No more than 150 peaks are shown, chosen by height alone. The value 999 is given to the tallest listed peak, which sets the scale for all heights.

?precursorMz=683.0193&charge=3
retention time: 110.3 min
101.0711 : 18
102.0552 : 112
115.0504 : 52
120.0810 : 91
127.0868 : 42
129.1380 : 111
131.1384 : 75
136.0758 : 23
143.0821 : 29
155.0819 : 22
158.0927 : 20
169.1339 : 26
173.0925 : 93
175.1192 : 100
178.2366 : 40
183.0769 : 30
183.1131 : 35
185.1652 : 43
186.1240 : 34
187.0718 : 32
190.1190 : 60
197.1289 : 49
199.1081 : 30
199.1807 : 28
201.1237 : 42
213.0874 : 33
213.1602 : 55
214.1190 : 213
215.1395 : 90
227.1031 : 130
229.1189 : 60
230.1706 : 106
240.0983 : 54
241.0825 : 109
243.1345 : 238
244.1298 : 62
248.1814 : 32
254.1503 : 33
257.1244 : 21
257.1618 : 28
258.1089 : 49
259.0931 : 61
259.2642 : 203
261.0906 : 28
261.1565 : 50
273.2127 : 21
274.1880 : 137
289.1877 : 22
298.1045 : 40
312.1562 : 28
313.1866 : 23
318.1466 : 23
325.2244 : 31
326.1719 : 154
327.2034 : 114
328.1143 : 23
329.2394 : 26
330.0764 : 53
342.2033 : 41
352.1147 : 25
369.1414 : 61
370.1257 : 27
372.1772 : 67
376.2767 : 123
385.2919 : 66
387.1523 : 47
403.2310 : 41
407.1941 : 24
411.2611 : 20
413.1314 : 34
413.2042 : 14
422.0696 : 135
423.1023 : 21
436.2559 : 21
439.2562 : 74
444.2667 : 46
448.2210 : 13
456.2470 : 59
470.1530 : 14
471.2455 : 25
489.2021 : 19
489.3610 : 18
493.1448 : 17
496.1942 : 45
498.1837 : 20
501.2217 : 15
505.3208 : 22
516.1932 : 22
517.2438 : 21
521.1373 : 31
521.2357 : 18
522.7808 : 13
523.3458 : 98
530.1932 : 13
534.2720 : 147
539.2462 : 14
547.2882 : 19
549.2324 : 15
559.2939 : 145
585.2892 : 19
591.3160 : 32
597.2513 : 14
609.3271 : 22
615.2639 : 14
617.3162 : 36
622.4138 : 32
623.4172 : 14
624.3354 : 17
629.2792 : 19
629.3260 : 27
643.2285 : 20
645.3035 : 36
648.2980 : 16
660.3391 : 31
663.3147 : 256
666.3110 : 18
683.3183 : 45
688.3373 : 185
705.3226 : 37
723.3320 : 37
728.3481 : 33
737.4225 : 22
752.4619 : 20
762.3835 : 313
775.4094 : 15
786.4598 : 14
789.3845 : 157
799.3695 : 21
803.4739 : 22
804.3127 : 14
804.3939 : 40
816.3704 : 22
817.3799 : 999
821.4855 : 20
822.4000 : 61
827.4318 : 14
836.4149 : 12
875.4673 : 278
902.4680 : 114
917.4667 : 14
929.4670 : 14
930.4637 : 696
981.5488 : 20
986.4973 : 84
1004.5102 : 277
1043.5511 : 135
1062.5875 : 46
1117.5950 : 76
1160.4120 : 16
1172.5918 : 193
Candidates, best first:
* [+229.1629]-VDDEELLELVEMEVR (confident, 99%)
Formula: C85[13C]4H148N19[15N]O32S
Monoisotopic mass: 2046.0394 Da
Precursor error: -1.6 ppm
Source protein: Elongation factor Tu (tuf, P33166)
Organism: Bacillus subtilis
Neutral mass: 2046.036 Da
Stretches of unproven order: none
Annotated peaks:
imm E: 102.0552
reporter: 129.1380
reporter: 131.1384
y1-NH3: 158.0927
y1: 175.1192
LV-CO internal: 185.1652
VE-CO internal: 201.1237
LV internal: 213.1602
EL-CO internal: 215.1395
VE internal: 229.1189
tag ion: 230.1706
EE-H2O internal: 241.0825
EL internal: 243.1345
y2-NH3: 257.1618
EE internal: 259.0931
EM internal: 261.0906
y2: 274.1880
b1: 329.2394
ELV internal: 342.2033
EEL internal: 372.1772
y3: 403.2310
b2: 444.2667
ELVE internal: 471.2455
VEME internal: 489.2021
y4-NH3: 517.2438
y4: 534.2720
b3: 559.2939
y5-H2O: 645.3035
a4: 660.3391
y5: 663.3147
b4: 688.3373
y6: 762.3835
a5: 789.3845
b5-H2O: 799.3695
b5: 817.3799
y7: 875.4673
a6: 902.4680
b6: 930.4637
y8-H2O: 986.4973
y8: 1004.5102
b7: 1043.5511
y9: 1117.5950
b8: 1172.5918

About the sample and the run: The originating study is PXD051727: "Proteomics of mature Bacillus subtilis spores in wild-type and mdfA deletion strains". The sample is from Bacillus subtilis PY79. Experimental condition: strain: PY79; material: mature spores; extract: high pH reversed-phase peptide fraction; fraction: 1. Peptides were produced with trypsin as the protease. Measurements were performed with Orbitrap Fusion as the instrument.